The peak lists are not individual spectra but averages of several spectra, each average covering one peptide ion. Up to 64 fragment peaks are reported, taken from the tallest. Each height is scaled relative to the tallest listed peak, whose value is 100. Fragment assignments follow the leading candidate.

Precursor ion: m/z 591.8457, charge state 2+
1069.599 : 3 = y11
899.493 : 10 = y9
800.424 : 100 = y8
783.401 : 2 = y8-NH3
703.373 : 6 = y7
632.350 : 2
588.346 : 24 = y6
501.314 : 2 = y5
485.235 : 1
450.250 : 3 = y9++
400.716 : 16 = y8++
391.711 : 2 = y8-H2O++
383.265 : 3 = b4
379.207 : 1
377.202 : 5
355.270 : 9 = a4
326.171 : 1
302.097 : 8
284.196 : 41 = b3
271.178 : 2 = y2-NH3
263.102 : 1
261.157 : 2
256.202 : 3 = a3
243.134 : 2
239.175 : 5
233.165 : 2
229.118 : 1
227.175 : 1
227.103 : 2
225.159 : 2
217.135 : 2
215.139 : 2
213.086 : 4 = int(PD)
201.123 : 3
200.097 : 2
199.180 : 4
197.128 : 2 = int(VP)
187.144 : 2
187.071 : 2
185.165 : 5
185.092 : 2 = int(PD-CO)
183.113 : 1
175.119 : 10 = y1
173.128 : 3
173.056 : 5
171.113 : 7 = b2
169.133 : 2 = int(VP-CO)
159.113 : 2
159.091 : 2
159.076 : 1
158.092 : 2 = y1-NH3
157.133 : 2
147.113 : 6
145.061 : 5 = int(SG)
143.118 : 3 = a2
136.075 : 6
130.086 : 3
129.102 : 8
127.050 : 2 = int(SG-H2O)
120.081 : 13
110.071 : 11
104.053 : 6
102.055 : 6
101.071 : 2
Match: LGIVPDSGGVLR
Chance of being right: 99%
Close rivals: none close
Formula: C52H91N15O16
Intensity explained: 66%
Protein match: Carnitinyl-CoA dehydratase (caiD, P31551)
Residues: 134-145
Order taken from the database: G8-L11

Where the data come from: The sample derives from Escherichia coli. How were the ions fragmented? By HCD.